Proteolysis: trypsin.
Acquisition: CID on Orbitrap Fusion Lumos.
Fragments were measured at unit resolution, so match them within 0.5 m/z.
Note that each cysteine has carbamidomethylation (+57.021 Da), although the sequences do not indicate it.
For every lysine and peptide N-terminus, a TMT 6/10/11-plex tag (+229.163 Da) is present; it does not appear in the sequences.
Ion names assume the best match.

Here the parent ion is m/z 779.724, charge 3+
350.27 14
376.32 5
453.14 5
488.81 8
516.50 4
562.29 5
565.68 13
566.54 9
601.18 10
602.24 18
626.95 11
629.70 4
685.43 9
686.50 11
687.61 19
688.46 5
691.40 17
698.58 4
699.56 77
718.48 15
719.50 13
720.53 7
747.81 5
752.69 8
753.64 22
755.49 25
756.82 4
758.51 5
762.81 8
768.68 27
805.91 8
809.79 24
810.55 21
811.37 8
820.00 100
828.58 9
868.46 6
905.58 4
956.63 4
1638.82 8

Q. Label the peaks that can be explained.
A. y1+ = 376.32, y4+ = 699.56, y4++ = 350.27, y5+ = 828.58, y6+ = 956.63, b4+ = 768.68, b5+ = 905.58, b6++ = 488.81, b8++ = 626.95, b9++ = 691.40, b10++ = 755.49, b11+ = 1638.82, b11++ = 820.00, b12++ = 868.46

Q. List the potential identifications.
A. FYNNHAFEEQEPPEK
Reliability: 0.99

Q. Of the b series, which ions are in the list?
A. b4, b5, b6, b8, b9, b10, b11 and b12.

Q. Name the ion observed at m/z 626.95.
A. Peak at m/z 626.95, assigned b8++: the first 8 residues (FYNNHAFE), charge 2+.

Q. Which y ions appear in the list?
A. y1, y4, y5 and y6.

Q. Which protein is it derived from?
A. Sperm surface protein Sp17 (SPA17, Q15506), residues 68 to 82.